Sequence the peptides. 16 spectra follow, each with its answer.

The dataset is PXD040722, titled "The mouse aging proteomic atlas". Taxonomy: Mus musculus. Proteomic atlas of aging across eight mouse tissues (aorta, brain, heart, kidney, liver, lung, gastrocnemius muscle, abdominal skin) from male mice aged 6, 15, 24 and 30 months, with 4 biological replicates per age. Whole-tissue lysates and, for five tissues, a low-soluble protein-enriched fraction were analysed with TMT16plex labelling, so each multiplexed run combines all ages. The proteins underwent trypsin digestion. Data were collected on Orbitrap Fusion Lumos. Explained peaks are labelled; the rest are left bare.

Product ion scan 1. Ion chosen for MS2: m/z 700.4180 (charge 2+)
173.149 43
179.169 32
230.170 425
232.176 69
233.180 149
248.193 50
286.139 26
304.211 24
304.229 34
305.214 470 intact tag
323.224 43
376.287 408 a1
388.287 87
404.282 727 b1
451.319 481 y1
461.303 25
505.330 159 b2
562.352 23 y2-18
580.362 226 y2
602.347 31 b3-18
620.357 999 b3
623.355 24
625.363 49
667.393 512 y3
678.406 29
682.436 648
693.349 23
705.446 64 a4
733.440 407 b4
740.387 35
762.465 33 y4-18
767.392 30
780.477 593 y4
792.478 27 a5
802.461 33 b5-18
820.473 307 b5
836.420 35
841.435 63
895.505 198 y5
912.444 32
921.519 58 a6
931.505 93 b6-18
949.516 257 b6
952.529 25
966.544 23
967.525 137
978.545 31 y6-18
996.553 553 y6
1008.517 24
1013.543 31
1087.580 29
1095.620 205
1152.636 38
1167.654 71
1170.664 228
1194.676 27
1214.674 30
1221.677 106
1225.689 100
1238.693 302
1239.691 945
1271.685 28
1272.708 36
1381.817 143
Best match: (+304.21)-VTDLSEK(+304.21)
Probability: 0.99
Calculated monoisotopic mass: 1398.8215 Da
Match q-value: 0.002
Order not shown by the fragments: none

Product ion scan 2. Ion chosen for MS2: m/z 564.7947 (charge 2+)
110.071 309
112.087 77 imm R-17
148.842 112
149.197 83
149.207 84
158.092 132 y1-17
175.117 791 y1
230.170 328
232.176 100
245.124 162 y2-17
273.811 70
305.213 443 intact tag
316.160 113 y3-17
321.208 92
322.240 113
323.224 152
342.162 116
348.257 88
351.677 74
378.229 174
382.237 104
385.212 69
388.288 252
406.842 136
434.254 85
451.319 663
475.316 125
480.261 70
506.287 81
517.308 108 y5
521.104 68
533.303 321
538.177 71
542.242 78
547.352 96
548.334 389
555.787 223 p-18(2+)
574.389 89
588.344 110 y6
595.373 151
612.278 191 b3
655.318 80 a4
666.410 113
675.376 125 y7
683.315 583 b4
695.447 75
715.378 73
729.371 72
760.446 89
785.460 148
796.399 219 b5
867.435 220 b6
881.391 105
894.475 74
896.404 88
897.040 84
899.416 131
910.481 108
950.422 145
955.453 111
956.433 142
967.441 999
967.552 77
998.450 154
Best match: [+304.2071]-C[+45.9877]SAALASR
Probability: 0.90

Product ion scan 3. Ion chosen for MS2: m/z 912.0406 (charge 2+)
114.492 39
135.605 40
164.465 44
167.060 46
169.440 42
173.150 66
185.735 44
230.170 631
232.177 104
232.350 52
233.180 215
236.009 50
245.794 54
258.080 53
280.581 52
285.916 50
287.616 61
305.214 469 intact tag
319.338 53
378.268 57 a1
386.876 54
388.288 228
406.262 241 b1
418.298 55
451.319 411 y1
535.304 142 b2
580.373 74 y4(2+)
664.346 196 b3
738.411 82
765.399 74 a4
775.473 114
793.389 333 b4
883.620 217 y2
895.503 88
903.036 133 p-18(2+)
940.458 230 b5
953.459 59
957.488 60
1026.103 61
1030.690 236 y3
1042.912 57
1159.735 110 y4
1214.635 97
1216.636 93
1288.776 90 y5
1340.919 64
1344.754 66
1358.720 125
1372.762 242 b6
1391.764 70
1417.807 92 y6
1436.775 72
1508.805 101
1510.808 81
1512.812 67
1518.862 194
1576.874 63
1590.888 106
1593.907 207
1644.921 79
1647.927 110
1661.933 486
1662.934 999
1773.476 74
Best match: (+304.21)-TEEEFK(+304.21)K(+304.21)
Probability: 0.99
Calculated monoisotopic mass: 1822.0658 Da
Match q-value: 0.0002
Order not shown by the fragments: none

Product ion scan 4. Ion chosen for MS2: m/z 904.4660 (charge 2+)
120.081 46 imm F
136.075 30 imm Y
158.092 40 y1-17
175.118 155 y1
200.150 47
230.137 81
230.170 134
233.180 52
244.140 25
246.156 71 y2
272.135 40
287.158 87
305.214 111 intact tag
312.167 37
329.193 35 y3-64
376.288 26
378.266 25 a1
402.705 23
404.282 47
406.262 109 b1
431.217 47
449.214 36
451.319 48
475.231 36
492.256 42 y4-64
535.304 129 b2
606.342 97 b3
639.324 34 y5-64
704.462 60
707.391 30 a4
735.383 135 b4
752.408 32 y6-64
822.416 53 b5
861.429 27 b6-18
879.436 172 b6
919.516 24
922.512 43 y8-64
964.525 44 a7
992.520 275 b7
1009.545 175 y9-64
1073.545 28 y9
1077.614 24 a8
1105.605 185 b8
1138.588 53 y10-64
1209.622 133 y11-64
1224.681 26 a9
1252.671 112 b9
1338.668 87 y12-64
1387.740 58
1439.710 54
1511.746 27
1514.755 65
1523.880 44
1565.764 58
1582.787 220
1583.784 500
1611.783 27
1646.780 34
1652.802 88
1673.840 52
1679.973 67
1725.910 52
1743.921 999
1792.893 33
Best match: (+304.21)-TEAESGLLFYM(+15.99)AR
Probability: 0.99
Calculated monoisotopic mass: 1806.9147 Da
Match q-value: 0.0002
Order not shown by the fragments: Y10-M11

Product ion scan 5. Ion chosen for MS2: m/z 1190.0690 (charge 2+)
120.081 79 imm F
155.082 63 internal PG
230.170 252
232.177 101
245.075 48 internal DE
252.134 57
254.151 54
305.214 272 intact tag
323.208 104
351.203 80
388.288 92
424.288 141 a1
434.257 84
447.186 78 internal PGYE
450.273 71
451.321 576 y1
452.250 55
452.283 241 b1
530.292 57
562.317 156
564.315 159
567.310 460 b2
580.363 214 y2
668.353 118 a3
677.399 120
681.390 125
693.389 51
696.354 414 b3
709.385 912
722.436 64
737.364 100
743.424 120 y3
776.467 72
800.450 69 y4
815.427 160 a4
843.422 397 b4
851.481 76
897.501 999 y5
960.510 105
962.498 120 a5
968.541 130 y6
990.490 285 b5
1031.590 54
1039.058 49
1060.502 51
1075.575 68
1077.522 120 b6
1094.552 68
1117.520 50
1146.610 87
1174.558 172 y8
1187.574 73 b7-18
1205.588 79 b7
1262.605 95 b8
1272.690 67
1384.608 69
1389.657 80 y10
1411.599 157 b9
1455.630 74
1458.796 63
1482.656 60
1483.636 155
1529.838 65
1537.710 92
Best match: [+304.2071]-FDEFFSQGC[+45.9877]APGYEK[+304.2071]
Probability: 0.90

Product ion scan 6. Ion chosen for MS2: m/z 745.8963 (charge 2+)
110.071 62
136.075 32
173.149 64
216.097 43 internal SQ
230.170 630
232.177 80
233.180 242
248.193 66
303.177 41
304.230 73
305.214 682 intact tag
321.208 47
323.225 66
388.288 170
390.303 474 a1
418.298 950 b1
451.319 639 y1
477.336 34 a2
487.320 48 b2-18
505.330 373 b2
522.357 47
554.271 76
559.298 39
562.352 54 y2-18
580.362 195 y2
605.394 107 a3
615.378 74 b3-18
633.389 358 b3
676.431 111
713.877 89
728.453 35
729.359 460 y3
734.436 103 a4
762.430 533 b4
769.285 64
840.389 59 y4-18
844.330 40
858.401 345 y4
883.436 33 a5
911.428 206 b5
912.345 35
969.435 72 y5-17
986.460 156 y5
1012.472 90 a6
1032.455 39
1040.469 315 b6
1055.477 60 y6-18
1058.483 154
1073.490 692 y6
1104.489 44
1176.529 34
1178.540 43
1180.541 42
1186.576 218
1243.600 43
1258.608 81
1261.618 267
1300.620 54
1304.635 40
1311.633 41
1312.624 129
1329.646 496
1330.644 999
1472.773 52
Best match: [+304.2071]-LSQEC[+45.9877]EK[+304.2071]
Probability: 0.90

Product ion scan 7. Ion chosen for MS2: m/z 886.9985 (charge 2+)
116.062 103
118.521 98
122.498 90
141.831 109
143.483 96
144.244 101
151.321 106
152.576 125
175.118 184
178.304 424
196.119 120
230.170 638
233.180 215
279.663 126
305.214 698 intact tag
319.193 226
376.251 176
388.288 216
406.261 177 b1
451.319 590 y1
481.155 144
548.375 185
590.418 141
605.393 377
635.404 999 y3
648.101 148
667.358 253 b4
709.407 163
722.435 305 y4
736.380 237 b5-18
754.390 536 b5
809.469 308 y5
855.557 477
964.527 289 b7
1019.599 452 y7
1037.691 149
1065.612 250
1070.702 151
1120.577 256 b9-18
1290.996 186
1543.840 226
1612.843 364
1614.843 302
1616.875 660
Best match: (+304.21)-TSSSSPLSSPSK(+304.21)
Probability: 0.99
Calculated monoisotopic mass: 1771.9813 Da
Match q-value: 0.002
Order not shown by the fragments: P6-L7, P10-S11

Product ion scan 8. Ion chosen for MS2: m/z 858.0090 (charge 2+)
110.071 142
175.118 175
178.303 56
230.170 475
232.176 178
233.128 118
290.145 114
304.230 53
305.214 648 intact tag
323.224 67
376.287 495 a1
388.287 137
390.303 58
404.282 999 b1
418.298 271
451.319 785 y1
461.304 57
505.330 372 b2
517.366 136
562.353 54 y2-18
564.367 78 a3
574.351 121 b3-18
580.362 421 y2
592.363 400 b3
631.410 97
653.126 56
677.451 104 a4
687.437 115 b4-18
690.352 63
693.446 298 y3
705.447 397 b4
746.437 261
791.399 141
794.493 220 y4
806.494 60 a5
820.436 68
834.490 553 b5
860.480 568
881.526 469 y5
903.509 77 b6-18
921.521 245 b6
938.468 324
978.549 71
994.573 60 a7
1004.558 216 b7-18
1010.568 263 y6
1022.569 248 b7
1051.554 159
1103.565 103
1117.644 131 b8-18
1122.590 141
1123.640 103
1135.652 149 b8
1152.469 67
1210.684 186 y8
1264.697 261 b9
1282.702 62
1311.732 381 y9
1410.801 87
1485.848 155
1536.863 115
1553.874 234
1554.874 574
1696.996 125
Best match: (+304.21)-VTSLESTLEK(+304.21)
Probability: 0.99
Calculated monoisotopic mass: 1714.0010 Da
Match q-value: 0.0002
Order not shown by the fragments: none

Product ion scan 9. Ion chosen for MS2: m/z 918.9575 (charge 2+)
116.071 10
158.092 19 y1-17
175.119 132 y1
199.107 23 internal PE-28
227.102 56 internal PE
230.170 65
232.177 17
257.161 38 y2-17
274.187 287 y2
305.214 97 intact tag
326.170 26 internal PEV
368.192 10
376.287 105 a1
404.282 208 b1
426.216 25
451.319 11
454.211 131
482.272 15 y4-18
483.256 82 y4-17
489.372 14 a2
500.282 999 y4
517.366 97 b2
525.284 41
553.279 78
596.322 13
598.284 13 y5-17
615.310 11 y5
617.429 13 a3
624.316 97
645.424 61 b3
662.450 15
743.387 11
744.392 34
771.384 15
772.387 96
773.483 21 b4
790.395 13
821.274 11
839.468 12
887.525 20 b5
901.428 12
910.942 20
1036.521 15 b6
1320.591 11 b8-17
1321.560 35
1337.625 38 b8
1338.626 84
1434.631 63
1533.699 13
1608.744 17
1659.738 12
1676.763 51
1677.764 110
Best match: [+304.2071]-VIQQNC[+45.9877]WDPEVR
Probability: 0.90

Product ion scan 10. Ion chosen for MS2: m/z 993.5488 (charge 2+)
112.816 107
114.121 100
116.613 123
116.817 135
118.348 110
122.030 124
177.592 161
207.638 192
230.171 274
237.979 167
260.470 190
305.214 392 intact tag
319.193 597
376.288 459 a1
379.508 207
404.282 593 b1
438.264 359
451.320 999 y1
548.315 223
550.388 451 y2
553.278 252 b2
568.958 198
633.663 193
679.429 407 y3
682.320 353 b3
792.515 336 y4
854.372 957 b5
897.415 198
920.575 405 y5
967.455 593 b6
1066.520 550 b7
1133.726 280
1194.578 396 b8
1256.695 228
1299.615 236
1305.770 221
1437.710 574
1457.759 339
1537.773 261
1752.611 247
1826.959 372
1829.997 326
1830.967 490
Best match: [+304.2071]-VC[+45.9877]EGDIVQLEVK[+304.2071]
Probability: 0.90

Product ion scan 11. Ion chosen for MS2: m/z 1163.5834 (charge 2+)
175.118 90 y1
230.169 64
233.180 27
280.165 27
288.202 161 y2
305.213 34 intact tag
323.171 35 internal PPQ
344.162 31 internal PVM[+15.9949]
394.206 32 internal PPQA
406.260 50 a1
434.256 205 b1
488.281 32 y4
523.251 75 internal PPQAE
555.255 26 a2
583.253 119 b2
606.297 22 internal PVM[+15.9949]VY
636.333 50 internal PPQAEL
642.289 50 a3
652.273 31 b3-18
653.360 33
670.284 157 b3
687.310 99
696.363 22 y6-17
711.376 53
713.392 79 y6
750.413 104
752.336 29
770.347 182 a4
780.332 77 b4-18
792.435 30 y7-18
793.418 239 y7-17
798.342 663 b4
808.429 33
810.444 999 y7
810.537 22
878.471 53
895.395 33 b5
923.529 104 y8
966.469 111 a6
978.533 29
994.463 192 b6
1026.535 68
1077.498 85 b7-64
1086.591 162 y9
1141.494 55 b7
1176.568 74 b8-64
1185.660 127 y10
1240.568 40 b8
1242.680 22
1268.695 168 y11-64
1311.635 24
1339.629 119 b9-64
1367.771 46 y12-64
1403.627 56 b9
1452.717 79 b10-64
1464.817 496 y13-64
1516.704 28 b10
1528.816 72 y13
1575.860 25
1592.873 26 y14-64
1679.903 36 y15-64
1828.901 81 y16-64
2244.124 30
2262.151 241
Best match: [+304.2071]-EC[+45.9877]SQPVM[+15.9949]VYIPPQAELR
Probability: 0.90

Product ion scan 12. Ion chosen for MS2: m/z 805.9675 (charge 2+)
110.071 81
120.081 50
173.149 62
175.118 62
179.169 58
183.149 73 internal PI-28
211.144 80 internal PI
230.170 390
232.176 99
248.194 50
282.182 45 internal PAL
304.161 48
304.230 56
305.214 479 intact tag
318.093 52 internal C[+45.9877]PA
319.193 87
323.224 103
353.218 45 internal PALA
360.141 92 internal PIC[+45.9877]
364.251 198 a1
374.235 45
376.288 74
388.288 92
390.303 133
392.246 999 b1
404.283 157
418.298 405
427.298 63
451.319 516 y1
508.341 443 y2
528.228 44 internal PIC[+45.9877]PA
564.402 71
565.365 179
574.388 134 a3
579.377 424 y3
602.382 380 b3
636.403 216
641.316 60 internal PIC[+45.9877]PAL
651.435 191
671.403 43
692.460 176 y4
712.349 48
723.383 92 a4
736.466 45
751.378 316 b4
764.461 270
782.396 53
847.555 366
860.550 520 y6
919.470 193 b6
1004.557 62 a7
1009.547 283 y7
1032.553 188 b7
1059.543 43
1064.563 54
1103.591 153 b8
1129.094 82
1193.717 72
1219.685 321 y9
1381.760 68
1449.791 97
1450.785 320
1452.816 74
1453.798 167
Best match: [+304.2071]-SPIC[+45.9877]PALAGK[+304.2071]
Probability: 0.90

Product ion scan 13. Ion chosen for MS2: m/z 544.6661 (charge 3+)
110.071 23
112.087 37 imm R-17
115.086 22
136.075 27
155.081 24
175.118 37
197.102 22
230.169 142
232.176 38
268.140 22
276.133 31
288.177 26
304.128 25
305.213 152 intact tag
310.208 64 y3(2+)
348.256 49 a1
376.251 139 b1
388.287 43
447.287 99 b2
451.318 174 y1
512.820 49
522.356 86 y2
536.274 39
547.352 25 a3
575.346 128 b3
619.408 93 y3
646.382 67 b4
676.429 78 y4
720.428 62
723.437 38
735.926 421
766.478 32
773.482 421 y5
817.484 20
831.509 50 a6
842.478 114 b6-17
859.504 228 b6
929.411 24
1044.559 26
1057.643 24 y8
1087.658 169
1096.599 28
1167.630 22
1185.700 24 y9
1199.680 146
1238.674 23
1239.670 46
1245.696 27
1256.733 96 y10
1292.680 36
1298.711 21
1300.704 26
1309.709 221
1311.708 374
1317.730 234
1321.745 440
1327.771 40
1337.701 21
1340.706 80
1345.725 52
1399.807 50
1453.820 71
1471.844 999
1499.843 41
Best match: (+304.21)-AAQAGRPGPAK(+304.21)
Probability: 0.99
Calculated monoisotopic mass: 1630.9764 Da
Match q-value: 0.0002
Order not shown by the fragments: G5-R6

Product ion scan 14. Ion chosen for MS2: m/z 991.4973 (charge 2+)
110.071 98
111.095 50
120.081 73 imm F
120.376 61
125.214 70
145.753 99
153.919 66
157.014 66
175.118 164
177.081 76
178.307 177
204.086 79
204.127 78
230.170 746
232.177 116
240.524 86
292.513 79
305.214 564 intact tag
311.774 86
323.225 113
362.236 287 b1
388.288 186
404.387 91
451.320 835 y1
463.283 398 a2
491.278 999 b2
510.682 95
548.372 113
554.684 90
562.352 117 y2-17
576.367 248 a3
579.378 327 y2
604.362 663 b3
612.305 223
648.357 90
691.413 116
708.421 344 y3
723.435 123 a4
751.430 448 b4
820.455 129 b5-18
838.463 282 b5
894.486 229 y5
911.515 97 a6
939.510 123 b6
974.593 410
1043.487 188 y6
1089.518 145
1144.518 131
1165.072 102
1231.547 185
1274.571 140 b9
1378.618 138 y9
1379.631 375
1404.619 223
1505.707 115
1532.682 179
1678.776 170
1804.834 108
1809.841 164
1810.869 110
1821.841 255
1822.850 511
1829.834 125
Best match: [+304.2071]-GEIFSTC[+45.9877]GEEQK[+304.2071]
Probability: 0.90

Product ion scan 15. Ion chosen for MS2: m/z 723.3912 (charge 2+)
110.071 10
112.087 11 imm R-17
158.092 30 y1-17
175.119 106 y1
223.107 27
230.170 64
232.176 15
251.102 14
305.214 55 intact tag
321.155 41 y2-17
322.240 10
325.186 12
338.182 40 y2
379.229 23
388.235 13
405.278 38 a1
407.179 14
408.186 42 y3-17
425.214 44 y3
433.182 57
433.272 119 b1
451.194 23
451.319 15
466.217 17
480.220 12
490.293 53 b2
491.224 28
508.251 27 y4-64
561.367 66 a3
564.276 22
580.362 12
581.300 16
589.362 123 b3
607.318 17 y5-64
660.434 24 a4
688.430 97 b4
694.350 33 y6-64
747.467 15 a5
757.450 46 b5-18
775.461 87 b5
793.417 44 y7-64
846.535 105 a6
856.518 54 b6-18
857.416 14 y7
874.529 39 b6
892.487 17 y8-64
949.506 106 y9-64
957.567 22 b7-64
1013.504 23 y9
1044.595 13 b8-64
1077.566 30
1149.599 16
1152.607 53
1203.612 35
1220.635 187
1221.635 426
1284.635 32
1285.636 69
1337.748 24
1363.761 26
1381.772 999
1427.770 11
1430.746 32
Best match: (+304.21)-QGVVSVM(+15.99)SYR
Probability: 0.99
Calculated monoisotopic mass: 1444.7669 Da
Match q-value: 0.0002
Order not shown by the fragments: none

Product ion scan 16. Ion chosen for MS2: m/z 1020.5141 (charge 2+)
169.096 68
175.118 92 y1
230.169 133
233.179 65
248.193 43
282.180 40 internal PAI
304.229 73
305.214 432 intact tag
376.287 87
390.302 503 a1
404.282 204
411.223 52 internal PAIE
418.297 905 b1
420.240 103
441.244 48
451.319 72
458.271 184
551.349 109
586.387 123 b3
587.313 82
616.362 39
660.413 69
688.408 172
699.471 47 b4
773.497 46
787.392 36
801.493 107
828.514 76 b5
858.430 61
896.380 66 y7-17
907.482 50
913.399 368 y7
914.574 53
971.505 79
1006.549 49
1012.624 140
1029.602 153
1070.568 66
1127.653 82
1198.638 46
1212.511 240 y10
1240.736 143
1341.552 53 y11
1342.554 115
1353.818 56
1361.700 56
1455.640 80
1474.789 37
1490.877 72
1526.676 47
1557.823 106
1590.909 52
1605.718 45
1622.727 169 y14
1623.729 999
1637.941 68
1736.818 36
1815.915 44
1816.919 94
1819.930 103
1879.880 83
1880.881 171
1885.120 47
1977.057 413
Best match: [+304.2071]-LPAIEPSDQGQYLC[+45.9877]R
Probability: 0.90